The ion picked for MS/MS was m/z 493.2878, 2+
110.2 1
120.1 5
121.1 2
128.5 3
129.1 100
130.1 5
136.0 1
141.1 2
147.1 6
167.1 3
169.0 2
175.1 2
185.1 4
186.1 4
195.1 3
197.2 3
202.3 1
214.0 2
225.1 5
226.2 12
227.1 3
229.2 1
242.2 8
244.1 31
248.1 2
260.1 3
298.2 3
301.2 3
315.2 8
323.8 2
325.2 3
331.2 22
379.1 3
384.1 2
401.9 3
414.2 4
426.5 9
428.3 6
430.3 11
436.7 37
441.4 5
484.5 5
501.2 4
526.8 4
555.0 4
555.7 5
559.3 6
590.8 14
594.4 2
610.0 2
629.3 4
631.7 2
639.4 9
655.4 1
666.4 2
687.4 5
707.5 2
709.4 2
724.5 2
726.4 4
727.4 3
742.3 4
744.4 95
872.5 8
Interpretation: KIAKDEGPK (leaning, 75%); or IKAKDEGPK (doubtful, 25%)
Measured neutral mass: 984.561 Da
Annotated peaks for the first candidate:
mz,ion
129.1,y(1)-H2O
147.1,y(1)
225.1,b(2)-NH3
226.2,y(2)-H2O
242.2,b(2)
244.1,y(2)
301.2,y(3)
430.3,y(4)
441.4,b(4)
726.4,y(7)-H2O
744.4,y(7)

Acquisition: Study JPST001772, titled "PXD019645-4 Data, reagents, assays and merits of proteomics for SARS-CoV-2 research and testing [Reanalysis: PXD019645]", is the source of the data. Digestion was done with trypsin. Source instrument: Orbitrap Fusion Lumos. Fragment tolerance: 0.5 m/z.